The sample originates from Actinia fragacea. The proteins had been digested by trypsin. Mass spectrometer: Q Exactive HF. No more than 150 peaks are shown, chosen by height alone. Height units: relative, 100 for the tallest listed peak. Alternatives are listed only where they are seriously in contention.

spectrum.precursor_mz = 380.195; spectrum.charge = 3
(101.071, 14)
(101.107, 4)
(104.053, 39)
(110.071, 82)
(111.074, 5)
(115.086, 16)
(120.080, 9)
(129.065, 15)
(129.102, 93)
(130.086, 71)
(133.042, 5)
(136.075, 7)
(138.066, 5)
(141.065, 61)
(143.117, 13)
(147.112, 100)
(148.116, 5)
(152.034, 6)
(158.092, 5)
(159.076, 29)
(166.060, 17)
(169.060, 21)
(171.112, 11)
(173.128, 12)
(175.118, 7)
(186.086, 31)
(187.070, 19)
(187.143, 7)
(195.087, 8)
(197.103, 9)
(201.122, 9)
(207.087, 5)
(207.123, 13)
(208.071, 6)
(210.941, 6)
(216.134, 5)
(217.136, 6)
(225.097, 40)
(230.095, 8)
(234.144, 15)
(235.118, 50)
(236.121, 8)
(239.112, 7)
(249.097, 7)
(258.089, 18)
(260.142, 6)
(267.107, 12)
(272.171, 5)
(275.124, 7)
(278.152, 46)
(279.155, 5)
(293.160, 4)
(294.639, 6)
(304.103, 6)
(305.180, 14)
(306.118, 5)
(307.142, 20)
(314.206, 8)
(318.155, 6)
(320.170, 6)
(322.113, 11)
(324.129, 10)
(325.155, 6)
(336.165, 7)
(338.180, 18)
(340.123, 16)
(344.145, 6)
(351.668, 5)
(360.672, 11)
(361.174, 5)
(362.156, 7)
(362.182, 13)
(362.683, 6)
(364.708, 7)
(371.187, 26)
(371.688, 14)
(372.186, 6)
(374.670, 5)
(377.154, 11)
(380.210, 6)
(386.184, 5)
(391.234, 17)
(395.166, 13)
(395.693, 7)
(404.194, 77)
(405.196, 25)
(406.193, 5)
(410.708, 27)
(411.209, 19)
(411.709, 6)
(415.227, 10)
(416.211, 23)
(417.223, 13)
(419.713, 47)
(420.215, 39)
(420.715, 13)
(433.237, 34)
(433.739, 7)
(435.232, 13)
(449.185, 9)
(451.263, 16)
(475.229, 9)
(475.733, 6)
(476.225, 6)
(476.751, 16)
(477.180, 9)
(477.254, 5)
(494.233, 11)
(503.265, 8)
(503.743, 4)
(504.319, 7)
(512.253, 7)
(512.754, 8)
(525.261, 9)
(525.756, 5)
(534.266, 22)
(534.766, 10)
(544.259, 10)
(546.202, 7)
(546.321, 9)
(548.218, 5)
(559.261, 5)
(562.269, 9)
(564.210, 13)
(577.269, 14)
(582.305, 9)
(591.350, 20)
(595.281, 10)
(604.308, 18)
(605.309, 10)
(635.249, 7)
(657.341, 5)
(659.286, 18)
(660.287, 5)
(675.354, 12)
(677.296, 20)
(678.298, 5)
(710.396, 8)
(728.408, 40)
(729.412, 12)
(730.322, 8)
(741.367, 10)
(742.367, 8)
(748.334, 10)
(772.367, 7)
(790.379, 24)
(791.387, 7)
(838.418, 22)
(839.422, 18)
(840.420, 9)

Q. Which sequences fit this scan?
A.
* ADSHHSLLMK (very strong)

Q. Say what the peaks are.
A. 147.11 = y1, 129.10 = y1-H2O, 110.07 = H immonium, 130.09 = y1-NH3, 278.15 = y2, 728.41 = y6, 104.05 = M immonium, 433.24 = y7++, 159.08 = a2, 534.27 = y9++, 169.06 = b2-H2O, 591.35 = y5, 187.07 = b2, 338.18 = int(HSL), 391.23 = y3, 451.26 = int(HSLL), 476.75 = y8++, 340.12 = int(DSH), 729.41 = y6 M+1, 322.11 = int(DSH-H2O), 534.77 = y9++ M+1, 748.33 = b7, 525.26 = y9-H2O++, 477.18 = int(DSHH), 449.19 = int(SHHS), 314.21 = int(SLL), 730.32 = b7-H2O, 710.40 = y6-H2O, 433.74 = y7++ M+1, 364.71 = y6++, 635.25 = b6, 504.32 = y4, 362.16 = int(SHH), 260.14 = y2-H2O, 344.15 = int(SHH-H2O), 320.17 = int(HSL-H2O), 374.67 = b7++, 477.25 = y8++ M+1, 279.16 = y2 M+1, 525.76 = y9-NH3++, 548.22 = b5, 148.12 = y1 M+1, 111.07 = H immonium M+1, 101.11 = K immonium
Apparently also in the isolation window: EHGAVTLQASK [z=3] - 234.14 = y2, 267.11 = b2, 305.18 = y3, 324.13 = b3, 395.17 = b4, 494.23 = b5, 546.32 = y5, 595.28 = b6